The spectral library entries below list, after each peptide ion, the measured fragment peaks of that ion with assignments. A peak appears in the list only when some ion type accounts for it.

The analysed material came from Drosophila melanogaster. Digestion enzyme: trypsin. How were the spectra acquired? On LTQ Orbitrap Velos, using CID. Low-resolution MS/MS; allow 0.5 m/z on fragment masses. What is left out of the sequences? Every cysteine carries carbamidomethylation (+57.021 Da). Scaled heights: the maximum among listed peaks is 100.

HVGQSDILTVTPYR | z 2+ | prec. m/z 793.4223
237.2	8	b2
435.4	9	y3
536.3	23	y4
624.3	10	b6
635.4	9	y5
719.5	10	y6-NH3 or b7-H2O
736.5	27	y6
849.5	24	y7
945.6	12	y8-NH3
951.4	9	b9
962.6	28	y8
963.6	13	y8 13C
1050.5	14	b10
1051.5	8	b10 13C
1077.6	10	y9
1151.6	11	b11
1164.6	20	y10
1292.8	8	y11
1349.7	100	y12
1350.7	68	y12 13C
1448.7	11	y13
1449.7	11	y13 13C
P(correct): 0.99